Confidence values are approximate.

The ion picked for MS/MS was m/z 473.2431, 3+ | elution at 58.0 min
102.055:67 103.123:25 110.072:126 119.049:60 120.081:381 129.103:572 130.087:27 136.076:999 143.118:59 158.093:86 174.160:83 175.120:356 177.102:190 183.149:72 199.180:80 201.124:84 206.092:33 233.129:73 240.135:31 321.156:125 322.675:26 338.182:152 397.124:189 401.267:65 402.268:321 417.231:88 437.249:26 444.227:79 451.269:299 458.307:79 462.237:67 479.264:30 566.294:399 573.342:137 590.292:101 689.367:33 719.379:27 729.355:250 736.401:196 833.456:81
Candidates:
  GFKEQVYDIYR 0.99
Molecular formula: C66H96N16O19; Theoretical neutral mass: 1416.7038 Da; Precursor error: +2.6 ppm; Explained intensity: 58%; Bond coverage: 7 of 10; Protein match: RNA helicase (BN1205_077710, B9PLI2); Protein positions: 180-190; Organism: Toxoplasma gondii; Measured neutral mass: 1416.707 Da; Residues the ladder does not order: G1-E4
Fragment matches: y_1 = 175.120; y_2 = 338.182; y_3 = 451.269; y_4 = 566.294; y_5 = 729.355; b_4 = 462.237; b_5 = 590.292; b_6 = 689.367; y_1-NH3 = 158.093; y_2-NH3 = 321.156; b_4-H2O = 444.227; a_2 = 177.102; immonium E = 102.055; immonium F = 120.081; immonium Y = 136.076

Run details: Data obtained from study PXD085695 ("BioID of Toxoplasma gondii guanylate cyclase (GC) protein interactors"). Species of origin: Toxoplasma gondii RH. Experimental condition: strain: RH; material: tachyzoites (purified from human foreskin fibroblasts); treatment: biotin 160 µM; time: 18 h; medium: D10 medium on human foreskin fibroblasts; extract: streptavidin pull-down of biotinylated proteins, on-bead trypsin digest. The enzyme used for digestion was trypsin. Instrument of acquisition: Q Exactive.